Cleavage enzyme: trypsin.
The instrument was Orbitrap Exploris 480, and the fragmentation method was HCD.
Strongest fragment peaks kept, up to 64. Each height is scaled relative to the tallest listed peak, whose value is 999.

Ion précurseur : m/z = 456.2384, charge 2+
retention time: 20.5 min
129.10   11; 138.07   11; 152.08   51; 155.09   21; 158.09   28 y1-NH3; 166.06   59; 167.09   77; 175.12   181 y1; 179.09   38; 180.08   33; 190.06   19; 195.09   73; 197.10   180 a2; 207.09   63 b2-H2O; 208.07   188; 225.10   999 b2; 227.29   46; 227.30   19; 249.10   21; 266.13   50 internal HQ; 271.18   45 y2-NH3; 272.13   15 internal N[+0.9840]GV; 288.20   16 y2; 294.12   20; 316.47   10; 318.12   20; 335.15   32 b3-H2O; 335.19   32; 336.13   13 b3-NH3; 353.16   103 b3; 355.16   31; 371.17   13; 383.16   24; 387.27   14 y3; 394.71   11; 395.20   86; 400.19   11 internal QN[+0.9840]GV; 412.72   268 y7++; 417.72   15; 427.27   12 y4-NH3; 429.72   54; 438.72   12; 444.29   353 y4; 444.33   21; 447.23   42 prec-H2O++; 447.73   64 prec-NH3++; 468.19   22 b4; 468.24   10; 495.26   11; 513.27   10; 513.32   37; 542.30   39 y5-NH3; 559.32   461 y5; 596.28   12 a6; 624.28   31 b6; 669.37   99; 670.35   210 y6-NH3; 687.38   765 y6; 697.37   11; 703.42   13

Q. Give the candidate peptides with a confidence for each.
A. SHQN[+0.9840]GVIR (0.99)

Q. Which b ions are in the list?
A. b2, b3, b4 and b6.

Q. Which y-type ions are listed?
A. y1, y2, y3, y4, y5, y6 and y7.